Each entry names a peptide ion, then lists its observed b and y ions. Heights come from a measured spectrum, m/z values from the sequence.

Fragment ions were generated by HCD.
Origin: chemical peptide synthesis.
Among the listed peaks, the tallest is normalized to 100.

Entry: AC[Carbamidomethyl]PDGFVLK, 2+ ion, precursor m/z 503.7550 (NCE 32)
147.113 6 y1
232.075 39 b2
260.197 5 y2
359.265 3 y3
388.221 30 y7++
468.236 4 y8++
506.334 2 y4
563.355 12 y5
678.382 18 y6
775.435 100 y7

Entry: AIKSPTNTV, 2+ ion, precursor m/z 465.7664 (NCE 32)
118.086 32 y1
185.128 43 b2
219.134 61 y2
313.223 11 b3
333.177 4 y3
400.255 35 b4
407.227 8 b8++
497.308 3 b5
531.277 34 y5
598.356 16 b6
712.399 40 b7
746.404 100 y7
813.446 8 b8
859.488 3 y8

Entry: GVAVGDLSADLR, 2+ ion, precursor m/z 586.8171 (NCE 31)
157.097 26 b2
175.119 4 y1
228.134 54 b3
288.203 27 y2
327.203 4 b4
384.224 1 b5
403.230 2 y3
473.254 1 y9++
474.267 5 y4
499.251 1 b6
508.772 1 y10++
561.299 19 y5
612.335 1 b7
674.383 22 y6
789.410 15 y7
846.432 100 y8
945.500 24 y9
1016.537 17 y10

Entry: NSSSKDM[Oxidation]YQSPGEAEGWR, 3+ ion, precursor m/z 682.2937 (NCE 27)
175.119 5 y1
202.082 22 b2
361.198 2 y2
418.220 10 y3
451.212 98 y8++
465.187 9 b8++
494.728 26 y9++
529.216 8 b9++
547.262 8 y4
558.757 3 y10++
572.732 12 b10++
618.299 17 y5
747.342 7 y6
766.304 8 b7
804.363 26 y7
878.883 6 y15++
901.416 100 y8
922.399 20 y16++
929.367 11 b8
965.915 6 y17++
988.448 45 y9
1057.426 8 b9
1116.507 4 y10
1144.458 10 b10

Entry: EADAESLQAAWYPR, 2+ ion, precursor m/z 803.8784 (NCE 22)
175.119 3 y1
201.087 7 b2
272.172 74 y2
316.114 15 b3
387.151 13 b4
435.235 100 y3
446.227 1 y7++
502.769 1 y8++
516.194 23 b5
546.285 1 y9++
603.226 10 b6
610.807 2 y10++
621.314 45 y4
646.325 1 y11++
692.352 42 y5
703.839 2 y12++
716.310 13 b7
739.357 1 y13++
763.389 49 y6
844.368 14 b8
891.447 55 y7
915.405 16 b9
986.443 18 b10
1004.531 20 y8
1091.563 46 y9
1172.522 21 b11
1220.606 17 y10
1291.643 6 y11
1335.585 12 b12
1406.670 4 y12
1432.638 1 b13